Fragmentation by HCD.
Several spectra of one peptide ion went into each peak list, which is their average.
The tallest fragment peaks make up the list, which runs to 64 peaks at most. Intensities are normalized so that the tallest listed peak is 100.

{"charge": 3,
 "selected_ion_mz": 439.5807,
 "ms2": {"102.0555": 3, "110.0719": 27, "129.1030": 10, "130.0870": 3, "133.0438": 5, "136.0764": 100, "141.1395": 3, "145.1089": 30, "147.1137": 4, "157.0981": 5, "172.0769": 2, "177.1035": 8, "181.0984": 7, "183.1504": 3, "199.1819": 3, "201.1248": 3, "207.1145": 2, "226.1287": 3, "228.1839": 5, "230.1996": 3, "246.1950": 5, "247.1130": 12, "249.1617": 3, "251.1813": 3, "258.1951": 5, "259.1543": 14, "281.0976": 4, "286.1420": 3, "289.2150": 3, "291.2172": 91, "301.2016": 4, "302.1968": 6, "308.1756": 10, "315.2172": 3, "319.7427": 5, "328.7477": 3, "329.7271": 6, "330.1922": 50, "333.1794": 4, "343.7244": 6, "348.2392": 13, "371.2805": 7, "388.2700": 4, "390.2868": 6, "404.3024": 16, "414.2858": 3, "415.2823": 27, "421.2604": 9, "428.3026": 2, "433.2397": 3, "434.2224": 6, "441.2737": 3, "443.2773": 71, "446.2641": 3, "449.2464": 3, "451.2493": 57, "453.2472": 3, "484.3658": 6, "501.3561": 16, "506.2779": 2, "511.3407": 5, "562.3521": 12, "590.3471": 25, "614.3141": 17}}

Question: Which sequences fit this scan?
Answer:
1. [iTRAQ4plex]-NALFLYC[Carbamidomethyl]K[iTRAQ4plex] (0.99)

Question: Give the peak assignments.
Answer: 133.0438 imm(C(cam)), 136.0764 imm(Y), 145.1089 intact tag, 226.1287 y2(2+), 259.1543 b1, 291.2172 y1, 302.1968 a2, 330.1922 b2, 415.2823 a3, 433.2397 y2-H2O, 434.2224 y2-NH3, 443.2773 b3, 451.2493 y2, 562.3521 a4, 590.3471 b4, 614.3141 y3

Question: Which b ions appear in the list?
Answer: b1, b2, b3 and b4.

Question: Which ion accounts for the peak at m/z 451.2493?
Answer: m/z 451.2493 represents y2, namely the last 2 residues (CK), charge 1+.

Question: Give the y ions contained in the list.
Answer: y1, y2 and y3.